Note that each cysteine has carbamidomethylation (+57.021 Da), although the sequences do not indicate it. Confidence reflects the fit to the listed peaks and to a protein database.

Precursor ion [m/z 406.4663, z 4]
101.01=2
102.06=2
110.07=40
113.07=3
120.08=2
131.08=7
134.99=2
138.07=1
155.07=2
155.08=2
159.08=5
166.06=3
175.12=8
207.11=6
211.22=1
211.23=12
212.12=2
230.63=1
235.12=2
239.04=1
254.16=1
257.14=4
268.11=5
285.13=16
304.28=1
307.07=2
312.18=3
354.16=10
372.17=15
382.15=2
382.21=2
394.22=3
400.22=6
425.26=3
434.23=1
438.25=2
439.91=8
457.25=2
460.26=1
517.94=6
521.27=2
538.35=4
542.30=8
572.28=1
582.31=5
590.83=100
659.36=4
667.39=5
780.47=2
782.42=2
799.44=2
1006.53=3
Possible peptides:
#1 ASFHPGLNPLERER (99%)
Elemental formula: C71H111N23O21
Intensity explained: 78%
Bonds covered: 9 of 13
From protein: Arginine-glutamic acid dipeptide repeats protein (RERE, Q9P2R6)
Residues: 1365-1378
Taxon: Homo sapiens
Order not fixed by the main ion series: G6-L7, P9-E11, R12-E13
Assignments: 175.12 (y(1)), 460.26 (y(3)), 230.63 (y(3)(2+)), 799.44 (y(6)), 400.22 (y(6)(2+)), 457.25 (y(7)(2+)), 542.30 (y(9)(2+)), 590.83 (y(10)(2+)), 394.22 (y(10)(3+)), 659.36 (y(11)(2+)), 439.91 (y(11)(3+)), 517.94 (y(13)(3+)), 159.08 (b(2)), 572.28 (y(4)-NH3), 782.42 (y(6)-NH3), 582.31 (y(10)-NH3(2+)), 131.08 (a(2)), 155.08 (internal PG), 235.12 (internal HP), 257.14 (internal FH-CO), 285.13 (internal FH), 354.16 (internal SFH-H2O), 372.17 (internal SFH), 382.21 (internal PGLN), 102.06 (E immonium), 110.07 (H immonium), 120.08 (F immonium)

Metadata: The sample derives from Homo sapiens. Conditions of this sample: strain: U2OS; material: cells; extract: SUMO-modified peptides enriched; method: Q Exactive HF, fractionated; fraction: fraction 5. For these spectra the fragmentation method was HCD.